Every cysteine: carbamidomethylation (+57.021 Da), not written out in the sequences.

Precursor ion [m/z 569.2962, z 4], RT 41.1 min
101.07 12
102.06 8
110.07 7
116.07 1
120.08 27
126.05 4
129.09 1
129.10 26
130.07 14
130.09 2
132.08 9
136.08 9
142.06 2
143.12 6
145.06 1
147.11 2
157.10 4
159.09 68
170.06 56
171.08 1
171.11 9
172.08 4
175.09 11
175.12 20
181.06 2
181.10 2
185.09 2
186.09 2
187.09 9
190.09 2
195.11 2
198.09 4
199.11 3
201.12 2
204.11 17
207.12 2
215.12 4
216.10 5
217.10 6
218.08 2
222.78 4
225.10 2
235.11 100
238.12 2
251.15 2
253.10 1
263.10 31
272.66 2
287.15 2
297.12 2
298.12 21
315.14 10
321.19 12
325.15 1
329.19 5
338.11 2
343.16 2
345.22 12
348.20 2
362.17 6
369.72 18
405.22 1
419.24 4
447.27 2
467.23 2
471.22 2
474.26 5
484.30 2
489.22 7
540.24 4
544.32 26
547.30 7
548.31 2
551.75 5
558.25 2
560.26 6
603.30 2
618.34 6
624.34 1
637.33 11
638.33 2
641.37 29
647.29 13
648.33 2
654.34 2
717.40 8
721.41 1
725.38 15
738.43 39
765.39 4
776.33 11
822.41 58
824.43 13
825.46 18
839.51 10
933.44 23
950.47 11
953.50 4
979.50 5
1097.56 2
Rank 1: DFVAPHLAQPTGSQSPPPGSKR
ID confidence: 90%
Next best: none close
Protein match: FAST kinase domain-containing protein 4 (TBRG4, Q969Z0)
Neutral mass: 2273.156 Da
Stretches of unproven order: D1-F2, A4-Q9, P10-T11, G12-Q14, G19-K21
Peak labels: y(1) (175.12), y(4) (447.27), y(5) (544.32), y(5)^2+ (272.66), y(6) (641.37), y(6)^2+ (321.19), y(7) (738.43), y(7)^2+ (369.72), y(8) (825.46), y(11) (1097.56), b(2) (263.10), b(3) (362.17), b(9) (979.50), y(6)-NH3 (624.34), a(2) (235.11), internal PTGS (343.16), internal PHL (348.20), internal VAPH (405.22), internal APHL (419.24), internal PTGSQ (471.22), internal PHLAQ (547.30), internal PTGSQS (558.25), imm. Q (101.07), imm. H (110.07), imm. F (120.08)

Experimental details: The sample was prepared from Homo sapiens. Conditions of this sample: material: colon tissue; method: LC-MS/MS, Q Exactive HF. Enzyme used for proteolysis: trypsin. Fragmented using HCD.